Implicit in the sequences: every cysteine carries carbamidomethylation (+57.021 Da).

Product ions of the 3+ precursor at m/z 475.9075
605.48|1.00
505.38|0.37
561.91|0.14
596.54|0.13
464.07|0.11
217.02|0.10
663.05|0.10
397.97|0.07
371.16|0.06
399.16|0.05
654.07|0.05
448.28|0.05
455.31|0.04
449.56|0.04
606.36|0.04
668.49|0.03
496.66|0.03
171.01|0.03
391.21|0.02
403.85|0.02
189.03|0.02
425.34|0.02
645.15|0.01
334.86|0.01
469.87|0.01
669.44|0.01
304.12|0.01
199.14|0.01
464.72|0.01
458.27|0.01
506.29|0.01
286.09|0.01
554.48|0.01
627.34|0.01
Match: TDSINNLNEHLR
How sure: firm
Modified residues: none
Bonds covered: 7 of 11
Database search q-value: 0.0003
Protein: Small ribosomal subunit protein uS15 (rpsO, P21473)
Position in protein: 33-44
Taxon: Bacillus subtilis
Neutral mass: 1424.701 Da
Peptide ends: one end was not made by the enzyme
Stretches of unproven order: N8-R12
Assigned peaks: 605.48 -> y10^2+, 505.38 -> y8^2+, 561.91 -> y9^2+, 596.54 -> y10-18^2+, 217.02 -> b2, 663.05 -> y11^2+, 448.28 -> y7^2+, 668.49 -> y5, 391.21 -> y6^2+, 669.44 -> y5 isotope

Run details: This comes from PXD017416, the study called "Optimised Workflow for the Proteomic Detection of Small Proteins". Sample source (organism): Bacillus subtilis subsp. subtilis str. 168. Experimental condition: strain: 168 trp+; material: cells (intracellular proteins); extract: Arg-C digest; method: LTQ Orbitrap Elite, CID. The spectra were recorded with CID fragmentation. The fragment scans are low resolution (about ±0.5 m/z).